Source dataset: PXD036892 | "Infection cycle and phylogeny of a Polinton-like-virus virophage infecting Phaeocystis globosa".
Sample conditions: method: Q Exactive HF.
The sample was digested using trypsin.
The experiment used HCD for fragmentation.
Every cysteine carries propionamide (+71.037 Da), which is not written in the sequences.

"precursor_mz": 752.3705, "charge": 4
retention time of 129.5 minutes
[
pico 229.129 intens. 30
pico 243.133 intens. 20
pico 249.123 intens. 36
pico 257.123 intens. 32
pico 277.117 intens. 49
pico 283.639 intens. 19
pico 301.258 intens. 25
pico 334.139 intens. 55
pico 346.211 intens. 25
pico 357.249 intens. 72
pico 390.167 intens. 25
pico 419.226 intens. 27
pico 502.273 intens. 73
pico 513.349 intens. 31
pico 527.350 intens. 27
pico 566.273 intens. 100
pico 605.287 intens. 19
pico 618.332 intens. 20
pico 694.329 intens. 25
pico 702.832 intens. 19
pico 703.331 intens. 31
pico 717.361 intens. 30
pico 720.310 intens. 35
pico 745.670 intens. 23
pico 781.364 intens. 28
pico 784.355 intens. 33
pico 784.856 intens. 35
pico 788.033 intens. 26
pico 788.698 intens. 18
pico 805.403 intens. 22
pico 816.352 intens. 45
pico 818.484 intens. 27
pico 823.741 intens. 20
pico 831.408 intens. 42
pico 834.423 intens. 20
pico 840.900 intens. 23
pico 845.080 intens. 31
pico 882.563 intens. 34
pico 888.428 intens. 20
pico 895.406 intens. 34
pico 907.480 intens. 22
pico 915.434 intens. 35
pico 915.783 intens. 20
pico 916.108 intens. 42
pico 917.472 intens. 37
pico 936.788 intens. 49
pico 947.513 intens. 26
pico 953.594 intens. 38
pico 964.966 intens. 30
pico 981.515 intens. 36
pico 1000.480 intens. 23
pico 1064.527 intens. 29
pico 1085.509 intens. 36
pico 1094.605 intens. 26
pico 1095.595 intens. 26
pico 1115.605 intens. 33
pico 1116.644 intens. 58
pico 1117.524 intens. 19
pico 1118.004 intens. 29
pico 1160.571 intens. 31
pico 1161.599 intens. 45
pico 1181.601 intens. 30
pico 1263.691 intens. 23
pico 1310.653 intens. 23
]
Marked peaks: 566.273 -> y4, 502.273 -> y4-CH4SO, 936.788 -> y24+++, 816.352 -> y13++, 831.408 -> y7-CH4SO, 1085.509 -> y19-CH4SO++, 784.856 -> y13-CH4SO++ 13C, 895.406 -> y7, 784.355 -> y13-CH4SO++, 1115.605 -> b11, 717.361 -> y6-CH4SO, 781.364 -> y6, 788.033 -> y20+++, 694.329 -> y5, 346.211 -> b3, 1117.524 -> y19++, 702.832 -> y24++++, 283.639 -> y4++
Rank 1: VVFEGLKGGLDFLKDDENINSQPFM(+15.99)R + a sodium ion in place of a proton (+21.982 Da) (site open)
Match confidence: 0.35